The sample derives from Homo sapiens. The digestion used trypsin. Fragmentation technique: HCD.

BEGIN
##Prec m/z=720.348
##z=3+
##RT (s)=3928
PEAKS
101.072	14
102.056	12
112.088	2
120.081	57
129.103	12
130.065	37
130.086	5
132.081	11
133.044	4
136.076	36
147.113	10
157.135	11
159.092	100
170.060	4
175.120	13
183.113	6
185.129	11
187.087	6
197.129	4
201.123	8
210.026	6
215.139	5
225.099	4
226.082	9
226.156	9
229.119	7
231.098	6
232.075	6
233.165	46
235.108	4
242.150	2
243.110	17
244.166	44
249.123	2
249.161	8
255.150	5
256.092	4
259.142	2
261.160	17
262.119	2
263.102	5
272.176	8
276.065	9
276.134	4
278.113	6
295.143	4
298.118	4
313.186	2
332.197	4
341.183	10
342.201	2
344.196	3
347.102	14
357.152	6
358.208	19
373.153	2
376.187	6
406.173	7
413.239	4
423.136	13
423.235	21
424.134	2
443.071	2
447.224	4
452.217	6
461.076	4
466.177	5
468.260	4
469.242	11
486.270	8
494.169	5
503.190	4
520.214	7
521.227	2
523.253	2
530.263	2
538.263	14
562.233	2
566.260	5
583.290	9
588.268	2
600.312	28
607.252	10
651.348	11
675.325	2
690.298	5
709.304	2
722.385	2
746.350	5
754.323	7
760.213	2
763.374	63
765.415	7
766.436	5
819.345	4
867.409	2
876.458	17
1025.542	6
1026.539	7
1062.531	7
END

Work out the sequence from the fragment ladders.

The precursor ion at m/z 720.348 carries charge 3+, so its neutral mass is 2158.022 Da.

In the y series, reading runs from the C-terminus and begins at water plus a proton (19.018):
y1 147.113: +128.095 = K
y2 244.166: +97.053 = P
y3 358.208: +114.042 = N
y4 486.270: +128.062 = Q
y5 600.312: +114.042 = N
y6 763.374: +163.062 = Y
y7 876.458: +113.084 = L/I
y8 1062.531: +186.073 = W
The last y ion falls 1096.50 short of MH+, which corresponds to an open gap

b ladder, read from the N-terminal end, beginning with a proton (1.007):
b2 261.160: +260.153 = a gap (could be F + L/I, in either order)
b3 332.197: +71.037 = A
b5 607.252: +275.055 = a gap (could be C(+57.02) + D, in either order)
b6 754.323: +147.071 = F
b7 867.409: +113.086 = L/I

The complement of y 1062.531 lies 230.10 from b 867.409: a gap (could be E + T, or M + V, in either order)

From these steps alone: <260.153>A<275.055>FL<230.10>WLYNQNPK. L stands for leucine or isoleucine, which have the same mass.

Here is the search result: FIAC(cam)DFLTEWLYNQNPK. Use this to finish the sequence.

Gap 260.153 -> FI (260.152)
Gap 275.055 -> C(cam)D (275.058)
Gap 230.10 -> TE (230.090)
Whole peptide: calculated 2158.019 Da, measured 2158.022.

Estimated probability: 99%
Assignments: imm Q = 101.072; imm E = 102.056; imm F = 120.081; y1-H2O = 129.103; y1-NH3 = 130.086; imm C(cam) = 133.044; imm Y = 136.076; y1 = 147.113; IA-CO internal = 157.135; imm W = 159.092; IA internal = 185.129; LT-H2O internal = 197.129; LT internal = 215.139; y2-H2O = 226.156; TE internal = 231.098; AC(cam) internal = 232.075; a2 = 233.165; DF-CO internal = 235.108; NQ internal = 243.110; y2 = 244.166; b2 = 261.160; DF internal = 263.102; C(cam)D internal = 276.065; YN internal = 278.113; b3 = 332.197; y3-NH3 = 341.183; AC(cam)D internal = 347.102; NQN internal = 357.152; y3 = 358.208; DFL internal = 376.187; YNQ internal = 406.173; C(cam)DF internal = 423.136; y4-H2O = 468.260; y4-NH3 = 469.242; y4 = 486.270; AC(cam)DF internal = 494.169; YNQN internal = 520.214; LTEW internal = 530.263; y5-NH3 = 583.290; y5 = 600.312; b5 = 607.252; y6-NH3 = 746.350; b6 = 754.323; y6 = 763.374; b7 = 867.409; y7 = 876.458; y8 = 1062.531